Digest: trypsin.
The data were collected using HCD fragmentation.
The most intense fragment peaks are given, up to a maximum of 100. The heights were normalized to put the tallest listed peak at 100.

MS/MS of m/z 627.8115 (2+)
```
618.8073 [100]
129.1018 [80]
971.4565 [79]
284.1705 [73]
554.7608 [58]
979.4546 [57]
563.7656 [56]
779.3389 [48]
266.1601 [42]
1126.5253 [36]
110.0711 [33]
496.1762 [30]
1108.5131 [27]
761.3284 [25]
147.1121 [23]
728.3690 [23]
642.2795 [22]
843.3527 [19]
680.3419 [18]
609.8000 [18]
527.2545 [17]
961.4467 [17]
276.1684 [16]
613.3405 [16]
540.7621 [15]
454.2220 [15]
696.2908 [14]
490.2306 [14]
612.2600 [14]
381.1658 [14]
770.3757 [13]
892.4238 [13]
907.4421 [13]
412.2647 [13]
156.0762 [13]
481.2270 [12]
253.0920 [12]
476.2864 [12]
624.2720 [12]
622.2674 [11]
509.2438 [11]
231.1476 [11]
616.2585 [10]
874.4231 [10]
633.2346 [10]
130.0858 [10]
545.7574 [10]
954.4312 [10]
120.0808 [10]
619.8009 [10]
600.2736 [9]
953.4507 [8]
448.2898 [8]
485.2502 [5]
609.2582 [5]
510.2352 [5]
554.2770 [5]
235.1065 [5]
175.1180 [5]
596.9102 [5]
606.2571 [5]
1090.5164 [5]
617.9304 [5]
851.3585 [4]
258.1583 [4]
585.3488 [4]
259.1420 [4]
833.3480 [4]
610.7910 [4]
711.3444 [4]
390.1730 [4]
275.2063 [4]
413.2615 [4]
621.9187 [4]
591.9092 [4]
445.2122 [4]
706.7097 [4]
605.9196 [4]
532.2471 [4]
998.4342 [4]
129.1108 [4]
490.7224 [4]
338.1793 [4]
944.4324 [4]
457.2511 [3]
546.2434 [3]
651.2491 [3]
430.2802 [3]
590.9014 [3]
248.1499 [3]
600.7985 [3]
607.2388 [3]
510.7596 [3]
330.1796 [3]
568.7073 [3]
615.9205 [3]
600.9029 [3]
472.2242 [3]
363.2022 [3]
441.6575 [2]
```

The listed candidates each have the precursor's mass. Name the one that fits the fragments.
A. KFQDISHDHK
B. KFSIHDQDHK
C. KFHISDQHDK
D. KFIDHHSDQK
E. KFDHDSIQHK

KFSIHDQDHK (B). b and y ions matched: 10 for A, 19 for B, 12 for C, 8 for D and 10 for E.

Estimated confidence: 99%
Peak labels: imm. H 110.0711 | imm. F 120.0808 | y1-H2O 129.1018 | y1-NH3 130.0858 | y1 147.1121 | int FS 235.1065 | int HD 253.0920 | b2-H2O 258.1583 | b2-NH3 259.1420 | y2-H2O 266.1601 | b2 276.1684 | y2 284.1705 | int SIH 338.1793 | b3 363.2022 | y6-H2O²⁺ 381.1658 | y6²⁺ 390.1730 | a4 448.2898 | b4 476.2864 | y8-H2O²⁺ 481.2270 | int FSIH 485.2502 | y8²⁺ 490.2306 | int HDQD 496.1762 | y4-H2O 509.2438 | y4 527.2545 | b9-H2O²⁺ 545.7574 | b9-NH3²⁺ 546.2434 | b9²⁺ 554.7608 | y9²⁺ 563.7656 | a5 585.3488 | b5 613.3405 | parent-H2O²⁺ 618.8073 | y5-H2O 624.2720 | y5 642.2795 | b6-NH3 711.3444 | b6 728.3690 | y6-H2O 761.3284 | y6 779.3389 | y7 892.4238 | b8-H2O 953.4507 | b8-NH3 954.4312 | y8-H2O 961.4467 | b8 971.4565 | y8 979.4546 | b9 1108.5131 | y9 1126.5253